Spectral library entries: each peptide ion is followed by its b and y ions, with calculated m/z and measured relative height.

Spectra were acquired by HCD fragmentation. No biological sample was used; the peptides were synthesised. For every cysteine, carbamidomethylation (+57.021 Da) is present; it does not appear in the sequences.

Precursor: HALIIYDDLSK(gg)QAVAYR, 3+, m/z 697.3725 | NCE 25
175.1190 : 25 (y1) | 209.1033 : 62 (b2) | 322.1874 : 19 (b3) | 338.1823 : 27 (y2) | 409.2194 : 78 (y3) | 435.2714 : 32 (b4) | 475.2643 : 33 (y7++) | 508.2878 : 44 (y4) | 518.7803 : 50 (y8++) | 548.3555 : 45 (b5) |
571.2980 : 8 (b10++) | 575.3224 : 19 (y9++) | 579.3250 : 80 (y5) | 690.3493 : 19 (y11++) | 692.3670 : 25 (b11++) | 707.3835 : 100 (y6) | 711.4188 : 19 (b6) | 771.8810 : 12 (y12++) | 791.9149 : 13 (b13++) | 826.4457 : 14 (b7) |
828.4230 : 25 (y13++) | 884.9650 : 18 (y14++) | 941.4727 : 90 (b8) | 949.5214 : 31 (y7) | 977.0256 : 11 (y16++) | 1036.5535 : 59 (y8) | 1054.5568 : 65 (b9) | 1141.5887 : 25 (b10)

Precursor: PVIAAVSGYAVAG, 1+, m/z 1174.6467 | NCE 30
197.1284 : 31 (b2) | 310.2125 : 41 (b3) | 381.2496 : 49 (b4) | 452.2867 : 100 (b5) | 551.3552 : 40 (b6) | 638.3872 : 15 (b7) | 695.4086 : 17 (b8) | 858.4720 : 20 (b9) | 929.5091 : 24 (b10) | 1028.5775 : 5 (b11)

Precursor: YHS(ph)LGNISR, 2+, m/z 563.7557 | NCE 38
175.1190 : 19 (y1) | 262.1510 : 9 (y2) | 301.1295 : 100 (b2) | 375.2350 : 4 (y3) | 468.1279 : 2 (b3) | 482.2240 : 26 (y8++) | 489.2780 : 5 (y4) | 546.2994 : 33 (y5) | 659.3835 : 57 (y6) | 752.2763 : 2 (b6) |
826.3818 : 8 (y7)

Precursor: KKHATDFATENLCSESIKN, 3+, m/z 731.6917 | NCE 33
129.1022 : 100 (b2++) | 133.0608 : 21 (y1) | 257.1972 : 11 (b2) | 261.1557 : 51 (y2) | 341.1876 : 4 (b6++) | 374.2398 : 7 (y3) | 394.2561 : 5 (b3) | 414.7218 : 12 (b7++) | 419.1922 : 2 (y7++) | 450.2403 : 18 (b8++) |
461.2718 : 11 (y4) | 465.2932 : 6 (b4) | 500.7642 : 12 (b9++) | 565.2855 : 15 (b10++) | 566.3409 : 4 (b5) | 590.3144 : 11 (y5) | 622.3069 : 24 (b11++) | 677.3464 : 22 (y6) | 678.8489 : 12 (b12++) | 681.3679 : 11 (b6) |
758.8643 : 4 (b13++) | 828.4363 : 8 (b7) | 837.3771 : 40 (y7) | 899.4734 : 16 (b8) | 910.4176 : 3 (b16++) | 950.4612 : 12 (y8) | 1000.5211 : 6 (b9) | 1064.5040 : 11 (y9) | 1129.5636 : 6 (b10) | 1193.5466 : 6 (y10) |
1243.6066 : 5 (b11) | 1294.5944 : 4 (y11)

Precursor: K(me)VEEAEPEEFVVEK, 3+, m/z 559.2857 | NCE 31
147.1128 : 11 (y1) | 242.1863 : 3 (b2) | 250.6394 : 1 (b4++) | 276.1554 : 13 (y2) | 286.1579 : 1 (b5++) | 350.6792 : 1 (b6++) | 371.2289 : 10 (b3) | 375.2238 : 20 (y3) | 474.2922 : 13 (y4) | 488.7529 : 100 (y8++) |
500.2715 : 33 (b4) | 528.2482 : 1 (b9++) | 571.3086 : 67 (b5) | 621.3607 : 23 (y5) | 700.3512 : 96 (b6) | 750.4033 : 37 (y6) | 879.4458 : 24 (y7) | 926.4465 : 6 (b8) | 976.4986 : 37 (y8) | 1055.4891 : 4 (b9) |
1202.5576 : 1 (b10)